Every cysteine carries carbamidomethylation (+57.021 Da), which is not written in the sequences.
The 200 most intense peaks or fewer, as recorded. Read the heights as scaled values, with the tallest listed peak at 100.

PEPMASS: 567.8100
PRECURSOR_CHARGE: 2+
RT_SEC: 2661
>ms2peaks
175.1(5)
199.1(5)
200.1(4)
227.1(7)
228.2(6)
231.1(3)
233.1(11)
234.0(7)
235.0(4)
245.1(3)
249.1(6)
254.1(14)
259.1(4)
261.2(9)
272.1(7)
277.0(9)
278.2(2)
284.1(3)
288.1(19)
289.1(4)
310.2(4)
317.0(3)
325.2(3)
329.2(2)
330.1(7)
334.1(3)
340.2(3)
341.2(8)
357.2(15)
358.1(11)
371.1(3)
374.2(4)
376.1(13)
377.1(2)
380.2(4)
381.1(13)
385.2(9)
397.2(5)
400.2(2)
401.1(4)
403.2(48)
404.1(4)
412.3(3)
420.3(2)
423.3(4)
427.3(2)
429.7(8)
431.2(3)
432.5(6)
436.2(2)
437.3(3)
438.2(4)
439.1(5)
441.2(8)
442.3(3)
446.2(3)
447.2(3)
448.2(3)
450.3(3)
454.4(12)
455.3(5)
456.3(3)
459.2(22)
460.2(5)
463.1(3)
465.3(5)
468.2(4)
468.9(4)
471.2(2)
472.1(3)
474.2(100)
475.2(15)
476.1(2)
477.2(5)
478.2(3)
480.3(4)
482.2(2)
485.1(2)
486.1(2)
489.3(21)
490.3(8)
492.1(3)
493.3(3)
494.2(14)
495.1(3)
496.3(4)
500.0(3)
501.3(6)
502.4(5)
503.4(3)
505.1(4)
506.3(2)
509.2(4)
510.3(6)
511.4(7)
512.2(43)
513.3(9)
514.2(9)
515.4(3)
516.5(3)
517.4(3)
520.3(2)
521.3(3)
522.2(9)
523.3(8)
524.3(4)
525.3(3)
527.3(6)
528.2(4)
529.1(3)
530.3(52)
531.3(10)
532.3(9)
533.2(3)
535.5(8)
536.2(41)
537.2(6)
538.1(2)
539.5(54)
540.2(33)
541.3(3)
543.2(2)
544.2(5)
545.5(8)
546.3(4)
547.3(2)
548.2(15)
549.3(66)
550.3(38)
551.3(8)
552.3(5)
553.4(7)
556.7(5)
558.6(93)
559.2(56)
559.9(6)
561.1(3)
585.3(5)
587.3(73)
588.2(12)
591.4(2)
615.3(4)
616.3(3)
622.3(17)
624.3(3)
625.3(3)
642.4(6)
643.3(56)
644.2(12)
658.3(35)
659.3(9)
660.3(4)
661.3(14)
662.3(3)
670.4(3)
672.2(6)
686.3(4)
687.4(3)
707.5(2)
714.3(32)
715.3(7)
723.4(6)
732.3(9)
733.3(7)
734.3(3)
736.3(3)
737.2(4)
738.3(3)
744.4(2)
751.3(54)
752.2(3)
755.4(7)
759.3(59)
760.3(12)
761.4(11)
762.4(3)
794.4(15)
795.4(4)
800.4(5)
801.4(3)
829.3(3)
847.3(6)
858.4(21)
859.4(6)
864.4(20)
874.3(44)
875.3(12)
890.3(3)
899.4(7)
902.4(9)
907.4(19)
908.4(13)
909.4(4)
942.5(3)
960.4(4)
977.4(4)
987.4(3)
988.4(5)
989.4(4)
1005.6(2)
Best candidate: EFVTALADLR
Confidence: very high, 99%
Not ruled out: n/a
PTMs: none
Formula: C51H83N13O16
Intensity explained: 36%
Cleavages seen: 8 of 9
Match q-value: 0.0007
Observed mass: 1133.605 Da
Fragment assignments:
  175.1 y(1)+
  259.1 b(2)-H2O+
  277.0 b(2)+
  288.1 y(2)+
  376.1 b(3)+
  377.1 b(3)+ 13C
  403.2 y(3)+
  404.1 y(3)+ 13C
  459.2 b(4)-H2O+
  460.2 b(4)-H2O+ 13C
  474.2 y(4)+
  475.2 y(4)+ 13C
  477.2 b(4)+
  548.2 b(5)+
  558.6 precursor-H2O++
  587.3 y(5)+
  588.2 y(5)+ 13C
  643.3 b(6)-H2O+
  644.2 b(6)-H2O+ 13C
  658.3 y(6)+
  659.3 y(6)+ 13C
  661.3 b(6)+
  662.3 b(6)+ 13C
  714.3 b(7)-H2O+
  715.3 b(7)-H2O+ 13C
  732.3 b(7)+
  759.3 y(7)+
  760.3 y(7)+ 13C
  847.3 b(8)+
  858.4 y(8)+
  859.4 y(8)+ 13C
  960.4 b(9)+

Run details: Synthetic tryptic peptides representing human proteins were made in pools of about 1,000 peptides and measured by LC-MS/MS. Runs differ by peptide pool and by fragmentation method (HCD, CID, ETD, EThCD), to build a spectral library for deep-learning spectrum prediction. Sample conditions: run type: standard; material: synthetic tryptic peptide pool. Instrument used: Orbitrap Fusion ETD. Fragmentation used: CID. Expect fragment mass errors of up to 0.5 m/z. The peptides are synthetic standards.